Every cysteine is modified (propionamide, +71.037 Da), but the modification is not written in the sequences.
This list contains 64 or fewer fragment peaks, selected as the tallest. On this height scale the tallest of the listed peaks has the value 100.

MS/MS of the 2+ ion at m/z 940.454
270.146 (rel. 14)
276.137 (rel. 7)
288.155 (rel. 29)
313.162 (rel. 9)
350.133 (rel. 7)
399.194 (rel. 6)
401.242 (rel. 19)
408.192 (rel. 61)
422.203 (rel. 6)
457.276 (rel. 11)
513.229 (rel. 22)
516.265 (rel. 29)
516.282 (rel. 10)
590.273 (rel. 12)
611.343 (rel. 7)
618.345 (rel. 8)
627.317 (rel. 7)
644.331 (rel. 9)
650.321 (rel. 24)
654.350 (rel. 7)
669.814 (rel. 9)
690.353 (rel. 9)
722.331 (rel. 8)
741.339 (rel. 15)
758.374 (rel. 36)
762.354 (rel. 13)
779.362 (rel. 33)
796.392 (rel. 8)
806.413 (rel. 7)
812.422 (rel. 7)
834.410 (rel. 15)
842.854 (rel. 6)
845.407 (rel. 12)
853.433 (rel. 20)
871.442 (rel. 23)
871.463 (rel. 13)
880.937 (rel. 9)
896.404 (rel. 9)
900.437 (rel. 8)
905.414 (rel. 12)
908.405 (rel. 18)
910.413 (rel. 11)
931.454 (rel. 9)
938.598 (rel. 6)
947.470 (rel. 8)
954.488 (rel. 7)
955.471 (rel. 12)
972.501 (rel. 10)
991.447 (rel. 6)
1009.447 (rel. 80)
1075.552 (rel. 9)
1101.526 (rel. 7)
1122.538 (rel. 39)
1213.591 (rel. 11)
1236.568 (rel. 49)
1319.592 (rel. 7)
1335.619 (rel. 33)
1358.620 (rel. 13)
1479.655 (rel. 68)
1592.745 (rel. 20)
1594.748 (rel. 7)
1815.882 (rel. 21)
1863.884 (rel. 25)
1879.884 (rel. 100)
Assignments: 408.192 y3 +NM[+15.9949]K, 650.321 y5 +EI, 779.362 y6 +E, 908.405 y7 +E, 1009.447 y8 +T, 1122.538 y9 +L, 1236.568 y10 +N, 1479.655 y12 +DQ, 1592.745 y13 +L, 853.433 y14^2 +L, 288.155 b3 +SSL, 401.242 b4 +L, 516.265 b5 +D, 644.331 b6 +Q, 758.374 b7 +N, 871.442 b8 +L, 972.501 b9 +T, 1101.526 b10 +E, 276.137 y2-H2O, 457.276 y4-CH4SO, 991.447 y8-H2O, 270.146 b3-H2O, 741.339 b7-NH3, 954.488 b9-H2O, 955.471 b9-NH3, 931.454 prec-H2O^2
Proposed sequence: SSLLDQNLTEEEINM[+15.9949]K - secure
Formula: C77H130N20O32S
Protein: Dystonin (DST, Q03001)
Location: 591-606
Taxon: Homo sapiens
Order taken from the database: E12-I13, N14-K16

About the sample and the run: The sample originates from Homo sapiens. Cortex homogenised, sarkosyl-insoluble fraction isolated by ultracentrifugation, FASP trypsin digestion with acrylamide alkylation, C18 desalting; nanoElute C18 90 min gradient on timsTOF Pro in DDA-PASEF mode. The sample: material: cerebral cortex; clinical group: Alzheimer disease; extract: sarkosyl-insoluble fraction. Protease used: trypsin. Tandem mass spectra were obtained on timsTOF Pro.